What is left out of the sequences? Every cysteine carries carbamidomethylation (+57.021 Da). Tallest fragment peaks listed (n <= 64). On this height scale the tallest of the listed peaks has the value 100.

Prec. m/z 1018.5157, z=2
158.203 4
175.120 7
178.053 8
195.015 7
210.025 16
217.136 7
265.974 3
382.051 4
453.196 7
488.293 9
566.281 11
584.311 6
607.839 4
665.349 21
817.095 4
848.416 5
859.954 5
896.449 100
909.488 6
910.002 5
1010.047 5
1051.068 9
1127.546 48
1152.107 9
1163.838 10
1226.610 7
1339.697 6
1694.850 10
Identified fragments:
175.120: y1 +R
488.293: y4 +AKN
1127.546: y9
1226.610: y10 +V
1339.697: y11 +L
1694.850: y14 +PEE
896.449: y15 2+ +P
909.488: b8
217.136: a2
453.196: internal PPEE
566.281: internal PPEEL
665.349: internal PPEELV
Proposed sequence: MLPPEELVPYYTDAKNR
Certainty: 90%
PTMs: none; Chemical formula: C92H142N22O28S; Mass error: +4.1 ppm; Explained intensity: 70%; Backbone bonds with an ion: 7 of 16; Source protein: Large ribosomal subunit protein uL15m (MRPL15, Q9P015); Protein's organism: Homo sapiens; Order not fixed by the main ion series: M1-L2, P4-E6, P9-D13, A14-N16

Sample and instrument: Species listed for the study: Homo sapiens and Mus musculus. Proteins were proteolysed with trypsin. Data acquired on Q Exactive.